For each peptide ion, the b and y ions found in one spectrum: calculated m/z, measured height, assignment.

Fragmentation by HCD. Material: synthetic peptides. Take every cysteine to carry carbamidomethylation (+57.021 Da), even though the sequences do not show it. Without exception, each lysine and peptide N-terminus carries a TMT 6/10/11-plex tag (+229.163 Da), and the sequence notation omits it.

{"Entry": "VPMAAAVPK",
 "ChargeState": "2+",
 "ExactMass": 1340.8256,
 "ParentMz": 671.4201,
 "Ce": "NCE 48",
 "mz": [329.239, 376.276, 426.291, 473.328, 557.332, 572.397, 628.369, 643.434, 699.406, 770.443],
 "intensity": [629, 300, 50, 999, 60, 40, 80, 10, 90, 50],
 "annotation": ["b1", "y1", "b2", "y2", "b3", "y3", "b4", "y4", "b5", "b6"]}

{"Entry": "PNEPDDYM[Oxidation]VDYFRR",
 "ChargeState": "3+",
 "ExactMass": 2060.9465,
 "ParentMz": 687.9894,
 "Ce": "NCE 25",
 "mz": [175.119, 321.180, 378.693, 428.227, 441.266, 570.308, 583.277, 640.790, 746.830, 756.379, 782.388, 855.447, 897.415, 944.425, 1060.479, 1207.514, 1421.609],
 "intensity": [192, 999, 38, 38, 19, 230, 692, 423, 250, 58, 346, 38, 577, 173, 96, 38, 211],
 "annotation": ["y1", "y4(2+)", "y5(2+)", "y6(2+)", "b2", "b3", "y8(2+)", "y9(2+)", "y11(2+)", "y5", "b5", "y6", "b6", "b13(2+)", "b7", "b8", "b10"]}

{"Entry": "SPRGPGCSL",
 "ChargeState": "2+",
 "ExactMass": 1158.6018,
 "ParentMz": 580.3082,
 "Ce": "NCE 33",
 "mz": [132.102, 219.134, 314.192, 317.202, 362.719, 379.165, 391.230, 471.245, 514.761, 533.239, 570.356, 590.260, 627.378, 781.452, 843.414],
 "intensity": [130, 679, 250, 999, 70, 260, 350, 330, 789, 470, 400, 629, 190, 90, 869],
 "annotation": ["y1", "y2", "b4(2+)", "b1", "b5(2+)", "y3", "b6(2+)", "b7(2+)", "b8(2+)", "y5", "b3", "y6", "b4", "b6", "y8"]}

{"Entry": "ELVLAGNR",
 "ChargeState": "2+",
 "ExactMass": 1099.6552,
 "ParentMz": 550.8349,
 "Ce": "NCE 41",
 "mz": [175.119, 289.162, 346.183, 359.213, 417.220, 472.297, 530.305, 571.365, 629.373, 684.449, 742.457, 755.486, 812.508],
 "intensity": [470, 30, 90, 529, 130, 689, 180, 999, 180, 549, 380, 200, 130],
 "annotation": ["y1", "y2", "y3", "b1", "y4", "b2", "y5", "b3", "y6", "b4", "y7", "b5", "b6"]}

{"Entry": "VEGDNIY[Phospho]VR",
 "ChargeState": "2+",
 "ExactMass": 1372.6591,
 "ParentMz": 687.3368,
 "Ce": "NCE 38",
 "mz": [175.119, 274.187, 329.239, 458.281, 515.303, 517.217, 630.330, 744.373, 857.457, 859.371, 916.392, 1045.435, 1100.486],
 "intensity": [999, 120, 490, 330, 70, 100, 619, 889, 260, 20, 180, 80, 110],
 "annotation": ["y1", "y2", "b1", "b2", "b3", "y3", "b4", "b5", "b6", "y6", "y7", "y8", "b7"]}